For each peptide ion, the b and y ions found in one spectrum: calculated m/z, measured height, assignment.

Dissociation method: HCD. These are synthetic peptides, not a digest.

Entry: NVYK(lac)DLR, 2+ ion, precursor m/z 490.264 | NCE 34
(175.119 180) y1
(214.119 1000) b2
(288.203 48) y2
(383.708 15) y5^2
(766.409 666) y5
(865.478 77) y6

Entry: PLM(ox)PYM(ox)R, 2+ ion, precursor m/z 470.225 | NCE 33
(175.119 271) y1
(211.144 843) b2
(291.639 24) y4^2
(322.154 20) y2
(358.180 397) b3
(365.157 73) y5^2
(455.232 18) b4
(485.218 43) y3
(582.270 1000) y4
(729.306 313) y5
(842.390 102) y6

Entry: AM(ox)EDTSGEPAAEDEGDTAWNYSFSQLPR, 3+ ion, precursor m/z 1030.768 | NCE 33
(175.119 576) y1
(219.080 238) b2
(272.172 828) y2
(348.122 114) b3
(385.256 161) y3
(463.149 104) b4
(600.346 388) y5
(747.415 314) y6
(834.447 1000) y7
(837.293 208) b8
(997.510 579) y8
(1111.553 659) y9
(1297.632 694) y10
(1368.670 204) y11
(1469.717 145) y12
(1641.766 141) y14

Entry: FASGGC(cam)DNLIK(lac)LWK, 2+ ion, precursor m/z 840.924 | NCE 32
(147.113 678) y1
(219.113 947) b2
(306.145 166) b3
(333.192 1000) y2
(363.166 42) b4
(420.188 57) b5
(446.276 577) y3
(551.319 3) y8^2
(646.392 913) y4
(674.832 45) b12^2
(688.356 28) y11^2
(731.872 9) y12^2
(759.476 413) y5
(809.288 11) b8
(872.560 132) y6
(986.603 174) y7
(1101.630 277) y8
(1261.661 5) y9
(1318.682 131) y10
(1375.704 118) y11
(1462.736 3) y12

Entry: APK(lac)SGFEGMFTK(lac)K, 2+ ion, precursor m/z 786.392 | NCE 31
(147.113 425) y1
(169.097 352) b2
(347.229 383) y2
(369.213 1000) b3
(395.193 53) b7^2
(423.703 18) b8^2
(448.277 274) y3
(456.245 173) b4
(530.263 68) y8^2
(595.345 234) y4
(702.347 286) y11^2
(726.385 116) y5
(750.874 686) y12^2
(783.407 174) y6
(789.378 43) b7
(846.399 11) b8
(912.450 151) y7
(977.440 81) b9
(1059.518 78) y8
(1116.539 554) y9
(1203.571 764) y10
(1225.556 30) b11
(1403.688 336) y11
(1500.740 17) y12

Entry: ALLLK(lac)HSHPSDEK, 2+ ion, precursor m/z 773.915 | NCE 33
(147.113 131) y1
(185.128 402) b2
(276.155 345) y2
(298.213 522) b3
(568.770 157) y9^2
(575.267 1000) y5
(625.312 317) y10^2
(681.854 190) y11^2
(712.326 300) y6
(799.358 205) y7
(936.417 568) y8
(972.562 255) b8
(1136.533 614) y9
(1249.617 335) y10
(1271.674 226) b11
(1362.701 327) y11